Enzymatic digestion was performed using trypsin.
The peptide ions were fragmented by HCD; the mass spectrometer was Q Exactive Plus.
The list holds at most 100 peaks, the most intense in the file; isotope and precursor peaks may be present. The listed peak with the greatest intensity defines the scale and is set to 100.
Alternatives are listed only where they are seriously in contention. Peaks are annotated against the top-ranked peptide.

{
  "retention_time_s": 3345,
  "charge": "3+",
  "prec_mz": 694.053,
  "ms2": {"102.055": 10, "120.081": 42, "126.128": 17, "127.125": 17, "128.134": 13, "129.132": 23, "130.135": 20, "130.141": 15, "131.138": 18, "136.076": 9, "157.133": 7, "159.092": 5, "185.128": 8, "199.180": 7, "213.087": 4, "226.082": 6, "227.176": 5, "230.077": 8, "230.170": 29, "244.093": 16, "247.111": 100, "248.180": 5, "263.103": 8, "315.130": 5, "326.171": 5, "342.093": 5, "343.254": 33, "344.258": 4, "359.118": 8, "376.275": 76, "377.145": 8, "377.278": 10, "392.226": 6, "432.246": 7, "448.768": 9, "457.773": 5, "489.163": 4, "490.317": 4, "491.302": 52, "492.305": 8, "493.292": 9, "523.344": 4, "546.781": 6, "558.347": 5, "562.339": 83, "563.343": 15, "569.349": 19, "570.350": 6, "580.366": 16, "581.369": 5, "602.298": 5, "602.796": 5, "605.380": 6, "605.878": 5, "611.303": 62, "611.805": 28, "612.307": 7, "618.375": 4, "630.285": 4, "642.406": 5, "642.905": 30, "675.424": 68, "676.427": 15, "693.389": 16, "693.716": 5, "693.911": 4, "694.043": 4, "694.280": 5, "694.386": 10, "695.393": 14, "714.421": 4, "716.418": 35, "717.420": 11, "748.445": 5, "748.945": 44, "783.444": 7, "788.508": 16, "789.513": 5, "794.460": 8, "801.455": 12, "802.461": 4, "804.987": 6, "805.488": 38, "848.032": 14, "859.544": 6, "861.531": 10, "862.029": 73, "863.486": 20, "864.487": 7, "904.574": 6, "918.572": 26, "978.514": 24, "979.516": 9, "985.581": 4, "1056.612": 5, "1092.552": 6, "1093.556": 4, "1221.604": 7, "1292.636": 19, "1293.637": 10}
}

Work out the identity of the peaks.
376.275 = y1+ | 491.302 = y2+ | 562.339 = y3+ | 675.424 = y4+ | 788.508 = y5+ | 859.544 = y6+ | 343.254 = b1+ | 569.349 = b3+ | 716.418 = b4+ | 863.486 = b5+ | 978.514 = b6+ | 1092.552 = b7+ | 1221.604 = b8+ | 1292.636 = b9+ | 315.130 = internal-NEA | 359.118 = internal-DNE | 377.145 = internal-FDN | 102.055 = imm E | 120.081 = imm F | 230.170 = whole tag | 126.128 = tag reporter | 127.125 = tag reporter | 128.134 = tag reporter | 129.132 = tag reporter | 130.135 = tag reporter | 130.141 = tag reporter | 131.138 = tag reporter | 344.258 = b1+ iso1 | 377.278 = y1+ iso1 | 492.305 = y2+ iso1 | 563.343 = y3+ iso1 | 570.350 = b3+ iso1 | 676.427 = y4+ iso1 | 717.420 = b4+ iso1 | 789.513 = y5+ iso1 | 864.487 = b5+ iso1 | 979.516 = b6+ iso1 | 1093.556 = b7+ iso1 | 1293.637 = b9+ iso1

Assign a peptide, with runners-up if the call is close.
[+229.1629]-IPEFFDNEAILADK[+229.1629], very strong